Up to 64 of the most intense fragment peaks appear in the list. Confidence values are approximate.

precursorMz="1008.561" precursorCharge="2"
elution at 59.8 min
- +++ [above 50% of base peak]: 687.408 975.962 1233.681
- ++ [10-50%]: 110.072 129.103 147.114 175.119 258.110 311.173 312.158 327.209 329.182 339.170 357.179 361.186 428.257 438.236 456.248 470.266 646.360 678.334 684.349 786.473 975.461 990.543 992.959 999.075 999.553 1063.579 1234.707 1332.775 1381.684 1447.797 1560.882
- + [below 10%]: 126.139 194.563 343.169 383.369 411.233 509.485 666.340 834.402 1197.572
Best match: EGAVVIDVGINYVPDISKK
Confidence: 0.99
Modified residues: none; Bond coverage: 10 of 18; Source protein: C-1-tetrahydrofolate synthase, mitochondrial (MIS1, P09440); Residues: 258-276; Taxon: Saccharomyces cerevisiae; Observed mass: 2015.107 Da
Marked peaks: 147.114: y1; 687.408: y6; 786.473: y7; 1063.579: y9; 1233.681: y11; 1332.775: y12; 1447.797: y13; 1560.882: y14; 258.110: b3; 357.179: b4; 456.248: b5; 684.349: b7; 129.103: y1-H2O; 339.170: b4-H2O; 438.236: b5-H2O; 666.340: b7-H2O; 329.182: a4; 428.257: a5; 999.553: prec-H2O++; 312.158: int(VPD)

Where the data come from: The sample under study is from Saccharomyces cerevisiae. The sample: material: mitochondria; genotype: fmp40 deletion; method: Orbitrap Exploris 480, DDA positive mode. The protease used was trypsin. Fragmentation by HCD.